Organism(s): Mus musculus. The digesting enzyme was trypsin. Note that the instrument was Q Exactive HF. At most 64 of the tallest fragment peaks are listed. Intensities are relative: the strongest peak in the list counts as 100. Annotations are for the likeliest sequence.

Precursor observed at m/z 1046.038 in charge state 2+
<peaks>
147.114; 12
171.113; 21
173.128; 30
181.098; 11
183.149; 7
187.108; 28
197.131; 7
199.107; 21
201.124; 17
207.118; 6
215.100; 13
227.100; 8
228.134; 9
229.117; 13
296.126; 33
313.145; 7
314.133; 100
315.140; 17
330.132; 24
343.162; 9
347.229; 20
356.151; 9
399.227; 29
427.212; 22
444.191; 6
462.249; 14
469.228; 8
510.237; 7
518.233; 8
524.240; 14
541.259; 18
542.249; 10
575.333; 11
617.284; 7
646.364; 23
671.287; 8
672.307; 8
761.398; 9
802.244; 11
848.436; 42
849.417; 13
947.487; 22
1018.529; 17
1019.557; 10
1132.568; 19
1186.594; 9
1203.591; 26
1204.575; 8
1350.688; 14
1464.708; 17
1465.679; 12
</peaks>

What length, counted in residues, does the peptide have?
20 amino acid residues.

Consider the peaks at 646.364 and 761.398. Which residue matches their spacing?
Subtraction gives 115.034, which matches the residue mass of aspartate (D) (115.027).

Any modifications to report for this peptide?
None to report.

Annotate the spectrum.
314.13 is internal PTD, 848.44 is y8, 173.13 is a2, 399.23 is b4, 1203.59 is y12, 646.36 is y6, 427.21 is internal PTDI, 947.49 is y9, 347.23 is y3, 1132.57 is y11, 541.26 is internal PTDIN, 201.12 is b2, 1018.53 is y10, 1464.71 is y14, 462.25 is y4, 1350.69 is y13, 147.11 is y1, 575.33 is y5, 1186.59 is y12-17, 761.40 is y7

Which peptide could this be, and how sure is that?
TVPTDINFANAVSDALDSLK (almost certain)

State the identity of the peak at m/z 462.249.
For m/z 462.249, the assignment is y4: the last 4 residues (DSLK), charge 1+.